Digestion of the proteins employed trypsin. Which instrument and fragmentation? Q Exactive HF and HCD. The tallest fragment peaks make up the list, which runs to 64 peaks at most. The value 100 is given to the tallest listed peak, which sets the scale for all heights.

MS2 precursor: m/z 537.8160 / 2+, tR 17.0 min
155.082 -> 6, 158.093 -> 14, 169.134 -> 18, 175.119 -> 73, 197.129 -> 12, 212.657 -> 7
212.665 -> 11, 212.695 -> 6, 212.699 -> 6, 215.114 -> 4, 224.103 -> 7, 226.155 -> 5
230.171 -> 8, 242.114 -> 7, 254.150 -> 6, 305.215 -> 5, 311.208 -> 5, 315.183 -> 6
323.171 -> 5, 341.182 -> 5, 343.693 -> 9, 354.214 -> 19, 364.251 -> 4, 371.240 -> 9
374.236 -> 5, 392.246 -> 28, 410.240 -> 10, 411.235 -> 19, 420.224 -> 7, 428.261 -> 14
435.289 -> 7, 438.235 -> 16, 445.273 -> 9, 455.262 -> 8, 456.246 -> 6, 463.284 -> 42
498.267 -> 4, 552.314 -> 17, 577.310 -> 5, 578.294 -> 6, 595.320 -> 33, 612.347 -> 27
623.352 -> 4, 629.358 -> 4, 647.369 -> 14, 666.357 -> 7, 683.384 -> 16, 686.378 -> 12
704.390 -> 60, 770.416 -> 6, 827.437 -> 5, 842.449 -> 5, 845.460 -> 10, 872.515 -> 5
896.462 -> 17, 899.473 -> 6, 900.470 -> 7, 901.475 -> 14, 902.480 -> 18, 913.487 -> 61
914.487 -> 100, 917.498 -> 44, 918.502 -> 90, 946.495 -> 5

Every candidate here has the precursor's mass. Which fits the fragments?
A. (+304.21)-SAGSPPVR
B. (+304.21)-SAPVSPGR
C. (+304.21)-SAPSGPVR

(+304.21)-SAPSGPVR, candidate C. Per candidate, the matched b and y ions number 7 for A, 5 for B and 9 for C.

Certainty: almost certain, 99%
Marked peaks: y(1) (175.12), y(3) (371.24), y(4) (428.26), y(6) (612.35), y(7) (683.38), b(1) (392.25), b(2) (463.28), b(4) (647.37), b(5) (704.39), y(1)-17 (158.09), y(3)-17 (354.21), y(4)-17 (411.24), y(5)-17 (498.27), y(6)-17 (595.32), y(7)-17 (666.36), b(2)-18 (445.27), b(4)-18 (629.36), b(5)-18 (686.38), a(1) (364.25), a(2) (435.29), internal GP (155.08), internal PV-28 (169.13), internal PV (197.13), internal PSG-18 (224.10), internal PSG (242.11), internal GPV (254.15), internal SGPV (341.18), internal PSGPV (438.24), cleaved tag (305.22)